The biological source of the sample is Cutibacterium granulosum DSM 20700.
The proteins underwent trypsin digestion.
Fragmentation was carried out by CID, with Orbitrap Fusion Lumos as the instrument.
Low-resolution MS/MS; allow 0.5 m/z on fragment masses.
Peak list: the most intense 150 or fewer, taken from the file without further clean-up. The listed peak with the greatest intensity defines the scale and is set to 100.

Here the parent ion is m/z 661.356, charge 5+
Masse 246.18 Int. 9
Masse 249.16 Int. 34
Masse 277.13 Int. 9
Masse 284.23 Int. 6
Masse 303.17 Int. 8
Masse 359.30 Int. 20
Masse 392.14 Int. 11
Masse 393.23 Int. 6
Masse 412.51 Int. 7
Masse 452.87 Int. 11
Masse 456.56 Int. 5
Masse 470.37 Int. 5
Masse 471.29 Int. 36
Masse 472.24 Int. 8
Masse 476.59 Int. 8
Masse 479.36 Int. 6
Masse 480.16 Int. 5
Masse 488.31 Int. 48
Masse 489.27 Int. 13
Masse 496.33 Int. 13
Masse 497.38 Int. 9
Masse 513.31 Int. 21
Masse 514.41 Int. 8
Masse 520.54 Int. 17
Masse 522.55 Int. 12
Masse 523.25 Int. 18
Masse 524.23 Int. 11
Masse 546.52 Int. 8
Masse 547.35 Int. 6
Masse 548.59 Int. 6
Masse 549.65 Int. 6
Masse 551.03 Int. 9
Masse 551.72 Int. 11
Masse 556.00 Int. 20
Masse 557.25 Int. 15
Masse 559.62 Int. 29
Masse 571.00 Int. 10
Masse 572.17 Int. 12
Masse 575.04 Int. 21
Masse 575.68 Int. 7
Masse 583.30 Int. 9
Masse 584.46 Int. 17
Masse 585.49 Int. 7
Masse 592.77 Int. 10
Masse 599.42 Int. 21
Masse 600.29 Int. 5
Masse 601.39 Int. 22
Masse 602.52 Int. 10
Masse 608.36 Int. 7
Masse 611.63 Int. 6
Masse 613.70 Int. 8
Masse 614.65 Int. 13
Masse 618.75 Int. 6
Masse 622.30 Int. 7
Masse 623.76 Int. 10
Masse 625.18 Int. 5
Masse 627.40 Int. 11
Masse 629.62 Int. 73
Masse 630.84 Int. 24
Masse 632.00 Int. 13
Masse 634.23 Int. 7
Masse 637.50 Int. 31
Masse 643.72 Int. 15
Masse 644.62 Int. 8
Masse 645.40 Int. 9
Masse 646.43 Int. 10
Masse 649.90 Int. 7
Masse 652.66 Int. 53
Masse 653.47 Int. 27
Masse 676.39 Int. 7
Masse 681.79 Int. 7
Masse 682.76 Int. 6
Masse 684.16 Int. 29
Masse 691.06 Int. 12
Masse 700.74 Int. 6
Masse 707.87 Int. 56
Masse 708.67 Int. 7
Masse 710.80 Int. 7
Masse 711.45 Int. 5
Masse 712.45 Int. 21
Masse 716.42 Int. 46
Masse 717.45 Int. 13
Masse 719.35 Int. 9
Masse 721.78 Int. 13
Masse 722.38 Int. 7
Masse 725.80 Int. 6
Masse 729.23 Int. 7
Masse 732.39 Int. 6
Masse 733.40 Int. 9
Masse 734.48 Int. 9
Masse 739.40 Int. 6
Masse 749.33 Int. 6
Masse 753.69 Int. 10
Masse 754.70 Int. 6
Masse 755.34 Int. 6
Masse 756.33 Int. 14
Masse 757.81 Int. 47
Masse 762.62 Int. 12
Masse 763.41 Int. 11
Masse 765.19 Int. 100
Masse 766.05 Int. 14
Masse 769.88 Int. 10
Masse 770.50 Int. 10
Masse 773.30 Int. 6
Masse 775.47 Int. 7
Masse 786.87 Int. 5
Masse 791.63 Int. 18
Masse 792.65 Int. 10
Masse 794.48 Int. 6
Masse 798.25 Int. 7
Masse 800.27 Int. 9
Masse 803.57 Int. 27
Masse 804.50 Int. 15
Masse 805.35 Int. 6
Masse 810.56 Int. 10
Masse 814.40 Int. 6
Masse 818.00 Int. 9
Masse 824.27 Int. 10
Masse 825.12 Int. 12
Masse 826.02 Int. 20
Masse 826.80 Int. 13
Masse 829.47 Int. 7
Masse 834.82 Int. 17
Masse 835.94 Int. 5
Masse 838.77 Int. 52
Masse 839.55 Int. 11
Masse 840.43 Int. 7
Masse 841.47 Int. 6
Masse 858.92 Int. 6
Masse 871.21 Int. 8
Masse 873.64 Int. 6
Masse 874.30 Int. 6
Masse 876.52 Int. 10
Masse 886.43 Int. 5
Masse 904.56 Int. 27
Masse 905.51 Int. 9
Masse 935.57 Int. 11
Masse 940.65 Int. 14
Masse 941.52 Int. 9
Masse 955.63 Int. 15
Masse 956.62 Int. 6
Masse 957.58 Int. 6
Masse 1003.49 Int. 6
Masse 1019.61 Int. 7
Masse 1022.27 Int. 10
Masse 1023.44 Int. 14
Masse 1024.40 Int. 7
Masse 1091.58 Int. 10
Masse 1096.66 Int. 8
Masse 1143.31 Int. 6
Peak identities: y2 (246.18) | a2 (249.16) | b2 (277.13) | b3 (392.14) | y4 (471.29) | y4 M+1 (472.24) | b9++ (571.00) | y5 (599.42) | b10++ or y17+++ (627.40) | y11++ (629.62) | b11++ or y19+++ (684.16) | y6 (712.45) | b6 (732.39) | y14++ (765.19) | b14++ (838.77) | y17++ (940.65) | b8 (1003.49) | b18++ (1023.44)
Best match: YLDLLNRDHLLGDHVDGVFAAQQIKPQAR, 0.99
Modifications: none
Chemical formula: C147H232N44O43
Calculated mass: 3301.7320 Da
Explained intensity: 23%
Bond coverage: 13 of 28
Organism: Cutibacterium granulosum